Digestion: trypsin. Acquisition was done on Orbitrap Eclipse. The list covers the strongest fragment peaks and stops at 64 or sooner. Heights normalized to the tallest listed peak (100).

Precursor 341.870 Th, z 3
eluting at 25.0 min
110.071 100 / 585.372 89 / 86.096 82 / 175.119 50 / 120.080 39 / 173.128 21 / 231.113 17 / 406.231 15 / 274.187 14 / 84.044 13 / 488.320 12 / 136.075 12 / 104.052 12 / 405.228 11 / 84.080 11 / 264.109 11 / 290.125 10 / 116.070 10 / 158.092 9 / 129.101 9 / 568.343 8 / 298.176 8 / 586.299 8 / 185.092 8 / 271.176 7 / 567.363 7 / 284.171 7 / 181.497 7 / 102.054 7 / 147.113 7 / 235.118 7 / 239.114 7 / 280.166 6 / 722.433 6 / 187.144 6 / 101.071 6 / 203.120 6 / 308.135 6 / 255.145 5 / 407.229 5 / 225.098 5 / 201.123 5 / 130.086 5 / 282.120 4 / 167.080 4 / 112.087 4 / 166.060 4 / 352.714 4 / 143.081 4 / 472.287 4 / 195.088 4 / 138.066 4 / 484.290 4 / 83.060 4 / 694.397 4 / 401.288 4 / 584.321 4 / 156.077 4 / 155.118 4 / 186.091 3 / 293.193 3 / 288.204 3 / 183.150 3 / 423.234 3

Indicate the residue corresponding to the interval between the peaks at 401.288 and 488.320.
The spacing of 87.032 matches serine (S), whose residue mass is 87.032.

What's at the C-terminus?
Arginine (R)

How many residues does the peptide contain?
The peptide has 9 residues.

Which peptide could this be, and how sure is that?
{"LSTHPSILR": "99%"}

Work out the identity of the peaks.
| m/z | ion |
|---|---|
| 86.096 | L/I immonium |
| 110.071 | H immonium |
| 112.087 | R-NH3 immonium |
| 158.092 | y1-NH3 |
| 167.080 | internal-PS-H2O |
| 173.128 | a2 |
| 175.119 | y1 |
| 185.092 | internal-PS |
| 201.123 | b2 |
| 235.118 | internal-HP |
| 239.114 | internal-TH |
| 271.176 | y2-NH3 |
| 280.166 | internal-PSI-H2O |
| 288.204 | y2 |
| 293.193 | y5^2 |
| 298.176 | internal-PSI |
| 352.714 | y6-H2O^2 |
| 401.288 | y3 |
| 488.320 | y4 |
| 567.363 | y5-H2O |
| 568.343 | y5-NH3 |
| 585.372 | y5 |
| 722.433 | y6 |

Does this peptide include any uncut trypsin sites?
No.

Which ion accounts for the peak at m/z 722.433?
Ion y6 is the peak at m/z 722.433: the last 6 residues (HPSILR), charge 1+.

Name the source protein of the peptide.
SWI2/SNF2 ISWI-like SANT (SANT, S8GK42), residues 246 to 254.

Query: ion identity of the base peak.
The annotation at m/z 110.071 is H immonium, which stands for the immonium ion of histidine.